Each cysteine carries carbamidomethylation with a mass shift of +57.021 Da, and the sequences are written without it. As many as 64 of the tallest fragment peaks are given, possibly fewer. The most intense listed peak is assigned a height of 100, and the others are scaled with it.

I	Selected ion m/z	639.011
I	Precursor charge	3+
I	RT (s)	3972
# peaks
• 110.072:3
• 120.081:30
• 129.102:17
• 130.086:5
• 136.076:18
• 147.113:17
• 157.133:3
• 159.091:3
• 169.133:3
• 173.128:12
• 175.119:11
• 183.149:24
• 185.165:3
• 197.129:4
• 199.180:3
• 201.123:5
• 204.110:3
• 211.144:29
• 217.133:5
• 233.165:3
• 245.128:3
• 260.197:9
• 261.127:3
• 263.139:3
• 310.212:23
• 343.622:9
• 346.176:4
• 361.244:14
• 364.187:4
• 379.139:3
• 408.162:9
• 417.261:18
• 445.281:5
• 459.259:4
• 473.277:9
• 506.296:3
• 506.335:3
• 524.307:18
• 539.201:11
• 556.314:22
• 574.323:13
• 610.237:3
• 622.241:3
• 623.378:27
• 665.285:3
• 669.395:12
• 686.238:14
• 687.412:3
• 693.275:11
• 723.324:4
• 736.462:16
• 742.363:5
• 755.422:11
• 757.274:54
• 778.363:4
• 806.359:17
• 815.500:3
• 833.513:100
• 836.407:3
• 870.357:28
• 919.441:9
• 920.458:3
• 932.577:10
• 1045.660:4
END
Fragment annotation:
129.102: y(1)-H2O
130.086: y(1)-NH3
136.076: imm Y
147.113: y(1)
169.133: int VP-CO
183.149: int PL-CO
197.129: int VP
211.144: int PL
217.133: a(2)
245.128: b(2)
260.197: y(2)
263.139: int VY
310.212: int LVP
346.176: int VYT-H2O
361.244: y(3)
364.187: int VYT
408.162: b(3)
417.261: y(7)²⁺
473.277: int PLVY
506.296: y(4)-H2O
524.307: y(4)
539.201: b(4)
574.323: int PLVYT
622.241: b(5)-CH4SO
623.378: y(5)
686.238: b(5)
693.275: b(6)-CH4SO
736.462: y(6)
757.274: b(6)
806.359: b(7)-CH4SO
815.500: y(7)-H2O
833.513: y(7)
870.357: b(7)
919.441: b(8)-CH4SO
932.577: y(8)
1045.660: y(9)
Likeliest peptide: MLM(+31.99)MM(+15.99)ALLVPLVYTIK
ID confidence: 0.70
Lower-ranked matches: M(+31.99)LMMM(+15.99)ALLVPLVYTIK - 0.15
The site of the modification is ambiguous.

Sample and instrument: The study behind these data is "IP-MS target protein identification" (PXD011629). Monoclonal antibodies were used to immunoprecipitate their target proteins from cell culture extracts, maize or zebrafish tissue lysates. The specific bands, identified by comparison with a negative antibody control on SDS-PAGE and Western blot, were excised and analysed by LC-MS/MS to identify the antigen. Recorded for this sample: material: SDS-PAGE gel band of immunoprecipitate; treatment: immunoprecipitation with monoclonal antibody; extract: antibody pull-down, in-gel digest. Protein digestion was performed with trypsin. Fragmentation | HCD.